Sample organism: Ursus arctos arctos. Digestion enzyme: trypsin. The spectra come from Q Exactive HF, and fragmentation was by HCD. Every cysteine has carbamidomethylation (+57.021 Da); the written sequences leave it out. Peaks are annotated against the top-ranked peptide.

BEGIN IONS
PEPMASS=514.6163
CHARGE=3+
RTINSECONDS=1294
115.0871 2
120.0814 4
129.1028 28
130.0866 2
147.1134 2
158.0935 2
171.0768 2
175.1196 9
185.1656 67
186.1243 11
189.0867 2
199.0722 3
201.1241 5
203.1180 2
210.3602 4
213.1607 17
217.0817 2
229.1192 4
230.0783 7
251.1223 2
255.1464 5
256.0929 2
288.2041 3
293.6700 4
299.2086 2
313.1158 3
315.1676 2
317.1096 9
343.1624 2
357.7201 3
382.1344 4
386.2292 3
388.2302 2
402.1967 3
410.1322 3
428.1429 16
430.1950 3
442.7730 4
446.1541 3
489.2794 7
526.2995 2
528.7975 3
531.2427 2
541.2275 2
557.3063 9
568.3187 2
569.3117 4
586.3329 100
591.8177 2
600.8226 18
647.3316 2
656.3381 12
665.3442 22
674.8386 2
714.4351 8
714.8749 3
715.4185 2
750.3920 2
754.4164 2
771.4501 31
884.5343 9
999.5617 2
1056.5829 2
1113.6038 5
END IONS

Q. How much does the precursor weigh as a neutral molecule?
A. 1540.827 Da, the result of (m/z minus 1.00728) times 3.

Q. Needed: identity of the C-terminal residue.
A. R, that is, arginine.

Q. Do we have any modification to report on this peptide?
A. No.

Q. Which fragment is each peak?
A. 175.1196 -> y1 +R, 288.2041 -> y2 +L, 489.2794 -> y5 +GGS, 586.3329 -> y6 +P, 293.6700 -> y6++, 714.4351 -> y7 +K, 357.7201 -> y7++, 771.4501 -> y8 +G, 386.2292 -> y8++, 884.5343 -> y9 +L, 442.7730 -> y9++, 999.5617 -> y10 +D, 1056.5829 -> y11 +G, 528.7975 -> y11++, 1113.6038 -> y12 +G, 557.3063 -> y12++, 600.8226 -> y13++ +S, 665.3442 -> y14++ +E, 714.8749 -> y15++ +V, 213.1607 -> b2 +LV, 158.0935 -> y1-NH3, 568.3187 -> y6-H2O, 569.3117 -> y6-NH3, 754.4164 -> y8-NH3, 591.8177 -> y13-H2O++, 656.3381 -> y14-H2O++, 185.1656 -> a2, 186.1243 -> int(GK), 189.0867 -> int(ES-CO), 199.0722 -> int(ES-H2O), 201.1241 -> int(SL), 217.0817 -> int(ES), 229.1192 -> int(VE), 230.0783 -> int(GGD), 299.2086 -> int(LGK), 315.1676 -> int(GGSL), 317.1096 -> int(SGGD), 343.1624 -> int(GGDL)

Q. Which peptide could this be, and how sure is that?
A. {"LVESGGDLGKPGGSLR": 0.99}

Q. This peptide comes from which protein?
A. Ig-like domain-containing protein (A0A452T3U3, Ursus maritimus), residues 4 to 19.

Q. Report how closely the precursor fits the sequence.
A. Against the calculated m/z of 514.6142, the error is +4.0 ppm.

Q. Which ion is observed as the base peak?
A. m/z 586.3329 represents y6, namely the last 6 residues (PGGSLR), charge 1+.

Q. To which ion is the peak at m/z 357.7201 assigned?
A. m/z 357.7201 represents y7++, namely the last 7 residues (KPGGSLR), charge 2+.